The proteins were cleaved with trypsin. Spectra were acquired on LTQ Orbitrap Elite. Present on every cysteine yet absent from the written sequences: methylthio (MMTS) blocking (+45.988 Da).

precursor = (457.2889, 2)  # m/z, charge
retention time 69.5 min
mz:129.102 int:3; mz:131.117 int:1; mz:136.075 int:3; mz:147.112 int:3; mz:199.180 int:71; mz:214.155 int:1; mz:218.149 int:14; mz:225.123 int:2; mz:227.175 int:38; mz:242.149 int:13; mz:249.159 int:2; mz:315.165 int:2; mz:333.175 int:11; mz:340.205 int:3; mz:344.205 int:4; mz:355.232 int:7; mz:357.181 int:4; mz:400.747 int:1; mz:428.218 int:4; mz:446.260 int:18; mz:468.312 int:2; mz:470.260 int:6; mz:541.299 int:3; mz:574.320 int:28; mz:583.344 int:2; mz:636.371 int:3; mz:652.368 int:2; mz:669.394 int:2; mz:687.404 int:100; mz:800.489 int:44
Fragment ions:
147.112: y1
218.149: y2
333.175: y3
446.260: y4
574.320: y5
687.404: y6
344.205: y6 2+
800.489: y7
400.747: y7 2+
227.175: b2
468.312: b4
129.102: y1-H2O
315.165: y3-H2O
199.180: a2
214.155: internal IQ-CO
242.149: internal IQ
355.232: internal LIQ
470.260: internal IQLN[+0.9840]
Candidate peptides:
* ILIQLN[+0.9840]AK, probability 0.99
Modified residues: deamidation on N6 | Molecular formula: C42H76N10O12 | Calculated monoisotopic mass: 912.5644 Da | Mass error: -1.3 ppm | Measured neutral mass: 912.563 Da | Residues the ladder does not order: none